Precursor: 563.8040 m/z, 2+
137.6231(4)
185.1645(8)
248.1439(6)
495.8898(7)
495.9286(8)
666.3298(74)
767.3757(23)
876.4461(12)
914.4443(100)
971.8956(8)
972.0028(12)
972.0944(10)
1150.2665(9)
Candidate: VIFTPHEQR
Confidence: 90%
Elemental formula: C51H79N15O14 | Monoisotopic mass: 1125.5931 Da | Intensity explained: 73% | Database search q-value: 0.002 | Species: Spironucleus salmonicida | Measured neutral mass: 1125.593 Da | Order not fixed by the main ion series: V1-I2, P5-R9
Peak assignments: 914.4443 -> y7, 666.3298 -> y5, 767.3757 -> y6, 185.1645 -> a2

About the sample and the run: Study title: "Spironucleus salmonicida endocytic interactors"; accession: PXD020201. The sample derives from Spironucleus salmonicida. Native anti-HA co-immunoprecipitation from wild-type and HA-CHC transgenic S. salmonicida trophozoites without cross-linking; SDS-PAGE, Instant blue staining, in-gel trypsin digestion; label-free LC-MS/MS on Orbitrap Fusion Lumos; Scaffold spectral-count filtering. Experimental condition: extract: native anti-HA co-immunoprecipitation eluate. Proteins were cut into peptides with trypsin. Source instrument: Orbitrap Fusion Lumos.